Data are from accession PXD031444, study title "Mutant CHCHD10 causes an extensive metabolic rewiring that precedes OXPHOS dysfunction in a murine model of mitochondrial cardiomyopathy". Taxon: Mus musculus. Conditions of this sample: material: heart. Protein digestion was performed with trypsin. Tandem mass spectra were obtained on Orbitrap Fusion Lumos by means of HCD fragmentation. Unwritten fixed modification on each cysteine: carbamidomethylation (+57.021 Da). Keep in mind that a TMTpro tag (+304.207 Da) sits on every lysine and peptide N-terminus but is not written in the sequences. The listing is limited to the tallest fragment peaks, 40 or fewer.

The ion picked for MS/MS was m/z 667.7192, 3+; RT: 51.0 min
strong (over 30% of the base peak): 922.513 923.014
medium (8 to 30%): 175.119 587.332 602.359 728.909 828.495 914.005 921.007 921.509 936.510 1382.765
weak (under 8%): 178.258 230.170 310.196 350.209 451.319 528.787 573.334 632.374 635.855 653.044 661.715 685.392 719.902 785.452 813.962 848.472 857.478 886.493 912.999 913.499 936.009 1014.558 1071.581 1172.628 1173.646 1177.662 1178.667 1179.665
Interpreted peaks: y1 (175.119) | y6 (632.374) | y8 (828.495) | y10 (1014.558) | y11 (1071.581) | y12 (1172.628) | y14 (1382.765) | b3++ (310.196) | b9 (1173.646) | b9++ (587.332) | b10++ (635.855) | b11++ (685.392) | b12++ (728.909) | b13++ (785.452) | b14++ (813.962) | b15++ (857.478) | b3-NH3 (602.359) | b4-NH3++ (350.209) | b12-H2O++ (719.902) | b15-H2O++ (848.472) | parent-H2O+++ (661.715)
Sequence: SARPLTGGEPVSLGSLR
Assignment confidence: 0.99
Chemical formula: C80[13C]7H150N24[15N]2O27; Error: +0.9 ppm; Share of listed intensity explained: 36%; Bond coverage: 12 of 16; Organism: Mus musculus; Order not fixed by the main ion series: S1-R3, P4-L5, G8-E9